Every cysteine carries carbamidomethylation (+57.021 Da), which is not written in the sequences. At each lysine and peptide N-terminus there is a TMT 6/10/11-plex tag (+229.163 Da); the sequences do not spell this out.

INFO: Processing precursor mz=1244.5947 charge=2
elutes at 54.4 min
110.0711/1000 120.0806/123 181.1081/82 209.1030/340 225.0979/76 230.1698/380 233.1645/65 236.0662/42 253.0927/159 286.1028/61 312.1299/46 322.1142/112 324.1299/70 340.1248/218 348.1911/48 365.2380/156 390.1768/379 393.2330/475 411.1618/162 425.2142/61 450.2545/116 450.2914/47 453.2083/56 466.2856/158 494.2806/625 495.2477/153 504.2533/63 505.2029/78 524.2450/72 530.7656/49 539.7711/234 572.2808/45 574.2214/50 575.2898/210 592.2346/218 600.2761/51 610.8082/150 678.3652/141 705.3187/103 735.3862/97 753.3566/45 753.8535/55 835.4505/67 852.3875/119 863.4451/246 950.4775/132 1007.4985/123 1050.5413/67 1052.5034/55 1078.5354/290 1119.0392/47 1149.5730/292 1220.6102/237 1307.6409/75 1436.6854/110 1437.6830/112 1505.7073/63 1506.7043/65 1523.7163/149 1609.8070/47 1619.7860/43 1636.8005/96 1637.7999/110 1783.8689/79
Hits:
- YTPSGQSGAAASESLFISN(deam)HAY [99%]
Modifications: deamidation on N19; Formula: C107[13C]4H163N26[15N]O38; Monoisotopic mass: 2487.1757 Da; Mass error: -0.3 ppm; Intensity explained: 83%; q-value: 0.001; Neutral mass: 2487.175 Da; Order not shown by the fragments: P3-S4, H20-Y22
Fragment annotation:
y3+	390.1768
y4+	505.2029
y5+	592.2346
y6+	705.3187
y7+	852.3875
y9+	1052.5034
b1+	393.2330
b2+	494.2806
b4+	678.3652
b5+	735.3862
b6+	863.4451
b7+	950.4775
b8+	1007.4985
b9+	1078.5354
b10+	1149.5730
b11+	1220.6102
b12+	1307.6409
b13+	1436.6854
b14+	1523.7163
b15+	1636.8005
b16+	1783.8689
y5-H2O+	574.2214
b14-H2O+	1505.7073
b15-NH3+	1619.7860
a1+	365.2380
a2+	466.2856
a6+	835.4505
a9+	1050.5413
int(HA-CO)	181.1081
int(HA)	209.1030
int(N(deam)H-CO)	225.0979
int(N(deam)H)	253.0927
int(SN(deam)H-H2O)	322.1142
int(N(deam)HA)	324.1299
int(SN(deam)H)	340.1248
int(SLF)	348.1911
int(SN(deam)HA)	411.1618
int(ISN(deam)H)	453.2083
immonium H	110.0711
immonium F	120.0806
intact tag	230.1698
b13+ isotope	1437.6830
b14-H2O+ isotope	1506.7043
b15+ isotope	1637.7999

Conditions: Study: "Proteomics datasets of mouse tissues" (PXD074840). The sample under study is from Mus musculus. The sample: strain: C57BL/6N; sex: male and female mixed in TMT set. The enzyme used for digestion was trypsin. The measurements used Orbitrap Exploris 240 as the mass spectrometer and HCD for fragmentation.